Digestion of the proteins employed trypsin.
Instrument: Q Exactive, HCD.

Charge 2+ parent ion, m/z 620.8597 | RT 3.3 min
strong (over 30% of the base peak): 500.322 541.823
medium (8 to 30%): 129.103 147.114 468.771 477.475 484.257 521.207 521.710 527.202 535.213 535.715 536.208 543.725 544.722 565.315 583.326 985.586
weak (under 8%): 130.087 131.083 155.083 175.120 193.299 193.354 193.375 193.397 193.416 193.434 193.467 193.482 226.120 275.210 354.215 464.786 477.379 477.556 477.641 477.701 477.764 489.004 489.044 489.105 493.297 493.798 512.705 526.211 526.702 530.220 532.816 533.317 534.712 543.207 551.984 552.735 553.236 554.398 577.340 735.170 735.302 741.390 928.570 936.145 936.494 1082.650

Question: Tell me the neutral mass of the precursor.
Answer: The expression (m/z − 1.00728) × 2 evaluates to 1239.705 Da.

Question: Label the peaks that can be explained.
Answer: 541.823 is y11++ | 500.322 is y4+ | 129.103 is y1-H2O+ | 985.586 is y10+ | 147.114 is y1+ | 484.257 is internal PGGGSK | 226.120 is internal APG | 275.210 is y2+ | 354.215 is internal PQK | 131.083 is a2+ | 493.798 is y10++ M+1 | 741.390 is b9+ | 464.786 is y9++ | 493.297 is y10++ | 928.570 is y9+ | 533.317 is y11-H2O++ M+1 | 130.087 is y1-NH3+ | 1082.650 is y11+ | 532.816 is y11-H2O++ | 577.340 is y12++

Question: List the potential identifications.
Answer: SAPGGGSKVPQKK (confidence 99%)

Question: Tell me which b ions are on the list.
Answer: b9.